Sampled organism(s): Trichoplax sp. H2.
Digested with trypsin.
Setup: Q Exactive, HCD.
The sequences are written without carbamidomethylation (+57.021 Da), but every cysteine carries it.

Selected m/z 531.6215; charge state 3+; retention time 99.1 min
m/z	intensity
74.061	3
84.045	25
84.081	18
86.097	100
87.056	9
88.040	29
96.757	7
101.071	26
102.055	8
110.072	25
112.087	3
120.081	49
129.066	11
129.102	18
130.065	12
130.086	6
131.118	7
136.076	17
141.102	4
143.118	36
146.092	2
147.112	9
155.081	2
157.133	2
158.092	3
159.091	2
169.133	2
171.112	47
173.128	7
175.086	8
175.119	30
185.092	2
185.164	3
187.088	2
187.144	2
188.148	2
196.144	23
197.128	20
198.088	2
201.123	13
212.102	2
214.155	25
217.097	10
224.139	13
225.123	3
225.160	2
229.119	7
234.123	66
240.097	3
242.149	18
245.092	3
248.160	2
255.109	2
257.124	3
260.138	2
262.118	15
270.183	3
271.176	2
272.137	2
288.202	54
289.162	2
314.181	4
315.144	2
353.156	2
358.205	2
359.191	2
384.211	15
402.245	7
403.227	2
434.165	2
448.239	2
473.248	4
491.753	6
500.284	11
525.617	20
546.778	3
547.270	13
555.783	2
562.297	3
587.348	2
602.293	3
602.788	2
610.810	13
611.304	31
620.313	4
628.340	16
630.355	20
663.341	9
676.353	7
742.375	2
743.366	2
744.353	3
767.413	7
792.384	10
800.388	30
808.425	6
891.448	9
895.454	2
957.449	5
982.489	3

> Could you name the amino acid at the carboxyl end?
The residue is arginine (R).

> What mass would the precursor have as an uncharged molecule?
Neutral mass = 3 × (m/z − 1.00728) = 1591.843 Da.

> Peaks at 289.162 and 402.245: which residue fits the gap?
They sit 113.083 apart, and that matches leucine or isoleucine (L/I) (residue mass 113.084).

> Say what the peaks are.
y1 = 175.119 | y2 = 289.162 | y3 = 402.245 | y5 = 630.355 | y6 = 767.413 | y6++ = 384.211 | y8++ = 448.239 | y9 = 982.489 | y9++ = 491.753 | y10++ = 555.783 | y12++ = 676.353 | b2 = 242.149 | y1-NH3 = 158.092 | y2-NH3 = 272.137 | y10-H2O++ = 546.778 | y10-NH3++ = 547.270 | y11-H2O++ = 610.810 | y11-NH3++ = 611.304 | b2-H2O = 224.139 | b2-NH3 = 225.123 | b8-H2O = 808.425 | b9-H2O++ = 473.248 | a1 = 101.071 | a2 = 214.155 | parent-H2O+++ = 525.617 | internal-SGAH = 353.156 | E-H2O immonium = 84.045 | L/I immonium = 86.097 | N immonium = 87.056 | E immonium = 102.055 | H immonium = 110.072 | R-NH3 immonium = 112.087

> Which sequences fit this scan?
QIIQQSGAHVELNR - near certain
Probable co-eluting peptide: NFGDQPDIR, 2+, precursor 531.25. Ions: b2 = 262.118 | y2 = 288.202 | y3 = 403.227 | b4 = 434.165 | y4 = 500.284 | y5 = 628.340 | y6 = 743.366 | y7 = 800.388